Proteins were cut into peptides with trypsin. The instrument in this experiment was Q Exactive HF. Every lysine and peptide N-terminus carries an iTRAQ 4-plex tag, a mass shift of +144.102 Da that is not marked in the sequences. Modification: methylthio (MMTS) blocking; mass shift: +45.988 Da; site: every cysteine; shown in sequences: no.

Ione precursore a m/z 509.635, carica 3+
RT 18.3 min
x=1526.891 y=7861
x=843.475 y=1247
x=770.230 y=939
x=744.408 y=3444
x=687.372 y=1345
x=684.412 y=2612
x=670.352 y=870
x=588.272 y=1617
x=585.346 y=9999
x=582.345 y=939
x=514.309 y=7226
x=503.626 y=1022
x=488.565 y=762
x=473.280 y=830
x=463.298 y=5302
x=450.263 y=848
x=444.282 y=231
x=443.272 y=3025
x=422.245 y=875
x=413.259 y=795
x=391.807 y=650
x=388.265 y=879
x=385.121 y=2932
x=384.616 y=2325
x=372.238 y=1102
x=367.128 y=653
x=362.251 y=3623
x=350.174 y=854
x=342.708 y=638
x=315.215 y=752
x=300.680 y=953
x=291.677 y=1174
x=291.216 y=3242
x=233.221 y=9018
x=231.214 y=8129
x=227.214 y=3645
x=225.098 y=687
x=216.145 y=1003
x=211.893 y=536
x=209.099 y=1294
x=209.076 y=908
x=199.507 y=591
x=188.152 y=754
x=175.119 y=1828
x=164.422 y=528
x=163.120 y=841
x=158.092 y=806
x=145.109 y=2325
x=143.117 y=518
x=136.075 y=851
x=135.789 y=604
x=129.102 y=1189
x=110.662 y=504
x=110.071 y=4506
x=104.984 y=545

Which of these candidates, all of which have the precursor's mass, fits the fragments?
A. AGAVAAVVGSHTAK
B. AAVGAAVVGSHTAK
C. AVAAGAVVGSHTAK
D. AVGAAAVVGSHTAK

D.

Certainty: 0.99
Interpreted peaks: 110.07 [Imm-H], 145.11 [whole tag], 188.15 [a1+], 216.15 [b1+], 225.10 [internal-SH], 291.22 [y1+], 291.68 [y4-H2O++], 300.68 [y4++], 315.22 [b2+], 362.25 [y2+], 372.24 [b3+], 422.25 [y7++], 443.27 [b4+], 463.30 [y3+], 503.63 [prec-H2O+++], 514.31 [b5+], 582.35 [y4-H2O+], 585.35 [b6+], 670.35 [y5-NH3+], 684.41 [b7+], 744.41 [y6+], 843.48 [y7+], 1526.89 [prec+]